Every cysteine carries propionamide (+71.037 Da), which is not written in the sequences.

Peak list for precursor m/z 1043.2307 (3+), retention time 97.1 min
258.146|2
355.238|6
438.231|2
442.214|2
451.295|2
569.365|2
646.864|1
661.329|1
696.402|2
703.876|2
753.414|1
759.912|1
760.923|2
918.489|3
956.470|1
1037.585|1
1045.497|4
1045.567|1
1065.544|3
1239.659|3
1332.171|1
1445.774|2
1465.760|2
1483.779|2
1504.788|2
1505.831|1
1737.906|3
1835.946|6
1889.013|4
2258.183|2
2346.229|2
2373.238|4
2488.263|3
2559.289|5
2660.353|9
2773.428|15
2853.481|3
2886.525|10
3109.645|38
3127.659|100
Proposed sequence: QLLLTADDRVNPCIGGVILFHETLYQK
Probability: 99%
PTMs: only the fixed ones | Taxon: Homo sapiens | Precursor neutral mass: 3126.670 Da | Residues whose order the peaks leave open: Q1-L2, R9-N11, P12-I14, V17-L19, F20-L24, Q26-K27
Marked peaks: y3 at 438.231, y8 at 1065.544, y13 at 1504.788, y16 at 1889.013, y19 at 2258.183, y20 at 2373.238, y21 at 2488.263, y22 at 2559.289, y23 at 2660.353, y24 at 2773.428, y25 at 2886.525, b3 at 355.238, b5 at 569.365, b11 at 1239.659, b16 at 1737.906, b25 at 2853.481, y2-NH3 at 258.146, b4-NH3 at 451.295, precursor at 3127.659, PCIG internal at 442.214

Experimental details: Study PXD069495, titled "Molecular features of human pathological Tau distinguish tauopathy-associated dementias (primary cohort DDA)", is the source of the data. Biological source: Homo sapiens. Sample conditions: material: cerebral cortex; clinical group: Alzheimer disease; extract: sarkosyl-insoluble fraction. Digestion of the proteins employed trypsin. Source instrument: timsTOF Pro.